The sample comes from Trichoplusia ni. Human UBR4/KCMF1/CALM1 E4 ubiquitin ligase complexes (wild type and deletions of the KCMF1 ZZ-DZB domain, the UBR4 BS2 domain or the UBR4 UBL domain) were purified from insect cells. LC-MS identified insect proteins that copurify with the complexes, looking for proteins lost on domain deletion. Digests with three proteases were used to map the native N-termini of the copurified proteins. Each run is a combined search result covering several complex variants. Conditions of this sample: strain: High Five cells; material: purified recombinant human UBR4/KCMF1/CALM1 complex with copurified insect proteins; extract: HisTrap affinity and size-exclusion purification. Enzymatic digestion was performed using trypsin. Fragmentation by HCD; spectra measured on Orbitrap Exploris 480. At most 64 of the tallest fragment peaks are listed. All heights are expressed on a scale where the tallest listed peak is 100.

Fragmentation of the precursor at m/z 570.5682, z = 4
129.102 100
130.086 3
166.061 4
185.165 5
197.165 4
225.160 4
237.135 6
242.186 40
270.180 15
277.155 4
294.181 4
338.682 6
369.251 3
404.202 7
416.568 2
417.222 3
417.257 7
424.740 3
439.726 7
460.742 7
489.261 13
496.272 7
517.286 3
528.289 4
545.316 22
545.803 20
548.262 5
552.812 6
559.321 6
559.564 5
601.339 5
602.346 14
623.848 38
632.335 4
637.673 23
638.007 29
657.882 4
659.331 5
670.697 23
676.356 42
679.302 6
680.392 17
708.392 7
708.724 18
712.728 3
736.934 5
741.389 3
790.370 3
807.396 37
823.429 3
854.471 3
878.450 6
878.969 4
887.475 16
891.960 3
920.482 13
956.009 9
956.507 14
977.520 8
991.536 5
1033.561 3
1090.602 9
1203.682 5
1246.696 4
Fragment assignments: y3 +NRK at 417.26, y4 +Q at 545.32, y5 +M at 676.36, y5 2+ at 338.68, y6 +M at 807.40, y6 2+ at 404.20, y7 +L at 920.48, y7 2+ at 460.74, y8 +I at 1033.56, y8 2+ at 517.29, y14 2+ at 887.48, y15 2+ +H at 956.01, y15 3+ at 637.67, y16 3+ +V at 670.70, y17 3+ +L at 708.39, b2 +(+57.02)-VL at 270.18, b3 +V at 369.25, b10 at 1246.70, b10 2+ at 623.85, b11 2+ +I at 680.39, b12 2+ +L at 736.93, y1-NH3 at 130.09, y4-NH3 at 528.29, y5-NH3 at 659.33, y6-NH3 at 790.37, y14-NH3 2+ at 878.97, b5-H2O at 602.35, a1 at 129.10, a2 at 242.19, int VH at 237.14, y15 3+ isotope at 638.01, y17 3+ isotope at 708.72, y15 2+ isotope at 956.51
Sequence: (+57.02)-VLVHNVRELEILMMQNRK (moderate)